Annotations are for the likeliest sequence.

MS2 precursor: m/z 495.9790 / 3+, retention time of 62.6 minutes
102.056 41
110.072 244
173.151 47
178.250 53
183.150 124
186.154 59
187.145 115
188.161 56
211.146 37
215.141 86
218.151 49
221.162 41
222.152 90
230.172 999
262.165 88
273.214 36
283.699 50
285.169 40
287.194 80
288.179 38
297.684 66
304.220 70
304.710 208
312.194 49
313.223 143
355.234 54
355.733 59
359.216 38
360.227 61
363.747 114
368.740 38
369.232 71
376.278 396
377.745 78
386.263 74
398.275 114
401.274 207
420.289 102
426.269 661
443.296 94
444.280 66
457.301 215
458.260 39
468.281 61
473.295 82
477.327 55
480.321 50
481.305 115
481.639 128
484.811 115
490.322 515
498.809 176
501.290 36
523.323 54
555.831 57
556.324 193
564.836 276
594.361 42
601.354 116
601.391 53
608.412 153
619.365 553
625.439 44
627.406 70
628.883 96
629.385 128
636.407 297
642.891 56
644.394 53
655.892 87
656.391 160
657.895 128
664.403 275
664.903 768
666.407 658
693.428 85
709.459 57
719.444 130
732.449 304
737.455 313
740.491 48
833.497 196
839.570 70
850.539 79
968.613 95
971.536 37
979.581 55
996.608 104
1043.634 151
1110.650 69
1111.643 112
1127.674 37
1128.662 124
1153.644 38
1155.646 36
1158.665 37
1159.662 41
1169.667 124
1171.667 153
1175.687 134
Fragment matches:
ion	m/z
immonium E	102.056
b2++	222.152
cleaved tag	230.172
b3-NH3++	262.165
b1+	287.194
internal-PIT	312.194
b5-H2O++	368.740
b5-NH3++	369.232
y1+	376.278
b5++	377.745
b2-NH3+	426.269
b2+	443.296
y2-NH3+	473.295
y2+	490.322
b7++	498.809
b3-NH3+	523.323
b8++	555.831
y3-H2O+	601.354
y3+	619.365
b4-NH3+	636.407
y4+	732.449
b5-NH3+	737.455
y5+	833.497
b6-NH3+	850.539
a7+	968.613
b7-NH3+	979.581
b7+	996.608
y7+	1043.634
b8+	1110.650
Candidates:
1. (tmt)-GRPITLENK(tmt) (prob. 99%)
Elemental formula: C60[13C]8H118N16[15N]2O18
Calculated monoisotopic mass: 1484.9081 Da
Precursor mass error: +4.8 ppm
Share of listed intensity explained: 43%
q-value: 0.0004
From protein: Stage 0 sporulation protein A homolog (Dhaf_0411, B8G1V5)
Protein's organism: Desulfitobacterium hafniense
Observed mass: 1484.915 Da

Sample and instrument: The sample under study is from Desulfitobacterium hafniense DCB-2. Conditions of this sample: strain: DCB-2; material: cells; extract: OFF-Gel peptide fraction; fraction: 12. Digestion protease: trypsin. Instrument: Orbitrap Fusion Lumos (fragmentation by HCD).